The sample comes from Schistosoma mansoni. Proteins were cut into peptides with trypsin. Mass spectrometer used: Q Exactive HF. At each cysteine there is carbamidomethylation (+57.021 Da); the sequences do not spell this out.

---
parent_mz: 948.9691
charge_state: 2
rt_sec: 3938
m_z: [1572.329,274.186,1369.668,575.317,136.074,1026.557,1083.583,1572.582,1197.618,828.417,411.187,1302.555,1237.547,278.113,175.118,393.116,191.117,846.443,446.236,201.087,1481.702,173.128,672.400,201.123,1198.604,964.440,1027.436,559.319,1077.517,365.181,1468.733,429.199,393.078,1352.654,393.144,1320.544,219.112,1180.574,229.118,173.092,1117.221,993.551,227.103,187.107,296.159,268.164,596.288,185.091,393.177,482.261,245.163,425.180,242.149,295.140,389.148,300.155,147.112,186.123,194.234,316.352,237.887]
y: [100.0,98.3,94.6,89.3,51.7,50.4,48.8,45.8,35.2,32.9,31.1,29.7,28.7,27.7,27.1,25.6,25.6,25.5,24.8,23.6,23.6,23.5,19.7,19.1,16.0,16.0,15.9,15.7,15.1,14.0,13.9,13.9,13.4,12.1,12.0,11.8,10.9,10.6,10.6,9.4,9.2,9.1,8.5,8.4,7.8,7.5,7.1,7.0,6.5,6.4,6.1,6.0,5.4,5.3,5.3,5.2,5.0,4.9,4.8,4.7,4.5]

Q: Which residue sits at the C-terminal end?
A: R, that is, arginine.

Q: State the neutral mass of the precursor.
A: 1895.924 Da, found by subtracting 1.00728 from the m/z and multiplying the difference by 2.

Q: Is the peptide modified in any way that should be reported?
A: None.

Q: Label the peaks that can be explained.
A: 175.12 (y1+), 274.19 (y2+), 446.24 (y4+), 559.32 (y5+), 672.40 (y6+), 1026.56 (y9+), 1083.58 (y10+), 1197.62 (y11+), 1369.67 (y13+), 1468.73 (y14+), 201.09 (b2+), 429.20 (b4+), 1352.65 (y13-NH3+), 296.16 (b3-H2O+), 411.19 (b4-H2O+), 173.09 (a2+), 300.16 (internal ALD)

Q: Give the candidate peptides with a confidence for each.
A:
- EALDVGDNGPEQLLGDVR | almost certain

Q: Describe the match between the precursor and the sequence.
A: The theoretical m/z is 948.9685, which gives an error of +0.6 ppm.

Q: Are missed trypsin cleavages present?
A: Zero.

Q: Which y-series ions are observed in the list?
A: y1, y2, y4, y5, y6, y9, y10, y11, y13 and y14.